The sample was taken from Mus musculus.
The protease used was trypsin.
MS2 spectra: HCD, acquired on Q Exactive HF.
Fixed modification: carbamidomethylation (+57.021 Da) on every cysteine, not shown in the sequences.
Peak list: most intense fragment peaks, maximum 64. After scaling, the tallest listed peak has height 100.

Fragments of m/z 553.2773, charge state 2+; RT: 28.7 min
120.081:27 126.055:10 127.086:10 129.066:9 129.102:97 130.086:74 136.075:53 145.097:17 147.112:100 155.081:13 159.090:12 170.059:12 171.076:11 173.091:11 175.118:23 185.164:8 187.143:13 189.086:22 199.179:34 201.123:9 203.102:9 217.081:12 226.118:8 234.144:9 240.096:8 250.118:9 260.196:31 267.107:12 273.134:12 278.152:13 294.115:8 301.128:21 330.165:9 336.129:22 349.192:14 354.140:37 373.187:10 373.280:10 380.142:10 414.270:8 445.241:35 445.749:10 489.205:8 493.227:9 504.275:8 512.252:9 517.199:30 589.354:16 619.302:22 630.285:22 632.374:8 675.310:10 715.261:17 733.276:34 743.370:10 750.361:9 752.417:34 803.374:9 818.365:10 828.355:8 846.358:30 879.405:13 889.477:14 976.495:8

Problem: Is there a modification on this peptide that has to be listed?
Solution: No modifications to list.

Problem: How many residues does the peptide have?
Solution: 9 residues in total.

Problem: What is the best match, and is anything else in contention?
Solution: {"SEHYSELIK": "99%"}

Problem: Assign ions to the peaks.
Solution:
y1-18 129.102
y1-17 130.086
Y immonium 136.075
y1 147.112
a2 189.086
b2 217.081
y2 260.196
internal EH 267.107
internal HY-28 273.134
internal HY 301.128
internal SEL 330.165
b3-18 336.129
b3 354.140
y3 373.280
internal YSE 380.142
y7^2 445.241
a4 489.205
internal YSEL 493.227
b4 517.199
y5 589.354
b6-18 715.261
b6 733.276
y6 752.417
a7 818.365
b7-18 828.355
b7 846.358
y7 889.477

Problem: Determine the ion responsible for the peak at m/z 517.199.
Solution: The m/z 517.199 peak is b4, meaning the first 4 residues (SEHY), charge 1+.

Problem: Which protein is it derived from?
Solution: tRNA methyltransferase 10 homolog A (Trmt10a, Q8C1Z8), residues 170 to 178.

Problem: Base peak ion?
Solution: Peak at m/z 147.112, assigned y1: the last residue (K), charge 1+.

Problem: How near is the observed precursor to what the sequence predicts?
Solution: Calculation gives m/z 553.2798, hence an error of -4.6 ppm.